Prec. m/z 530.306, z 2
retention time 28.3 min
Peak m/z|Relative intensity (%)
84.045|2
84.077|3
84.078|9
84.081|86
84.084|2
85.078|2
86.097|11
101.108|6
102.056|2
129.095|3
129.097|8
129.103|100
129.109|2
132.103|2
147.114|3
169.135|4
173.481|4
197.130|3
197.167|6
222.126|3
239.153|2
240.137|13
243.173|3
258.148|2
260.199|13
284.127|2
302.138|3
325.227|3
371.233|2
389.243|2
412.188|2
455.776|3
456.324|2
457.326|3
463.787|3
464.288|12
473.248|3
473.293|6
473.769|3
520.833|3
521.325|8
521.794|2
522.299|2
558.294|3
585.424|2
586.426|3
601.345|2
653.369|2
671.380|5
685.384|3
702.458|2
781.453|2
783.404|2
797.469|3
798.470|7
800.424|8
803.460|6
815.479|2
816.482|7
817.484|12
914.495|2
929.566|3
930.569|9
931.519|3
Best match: KQAETIEKL 0.99
Calculated monoisotopic mass: 1058.5972 Da | Matched intensity: 40% | Backbone bonds with an ion: 6 of 8 | Taxon: Homo sapiens | Observed mass: 1058.597 Da
Interpreted peaks:
mz,ion
84.045,E-H2O immonium
84.081,K-NH3 immonium
86.097,L/I immonium
101.108,a1
102.056,E immonium
132.103,y1
239.153,b2-H2O
240.137,b2-NH3
243.173,y2-NH3
260.199,y2
371.233,y3-H2O
389.243,y3
521.794,p-NH3++
522.299,p-NH3++ isotope
558.294,b5
653.369,b6-H2O
671.380,b6
783.404,b7-NH3
800.424,b7
803.460,y7
914.495,y8-NH3
931.519,y8

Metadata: The specimen is from Homo sapiens. Conditions of this sample: run type: fraction series; strain: SK-N-MC expressing HLA-A*02:01; material: cells; health: Ewing sarcoma; treatment: interferon gamma; dose: 100 IU/mL; time: 24 h; extract: HLA class I peptides (bb7.2 immunoprecipitation); fraction: 4. The peptides were measured without protease digestion. Run on Orbitrap Fusion, fragmented with HCD.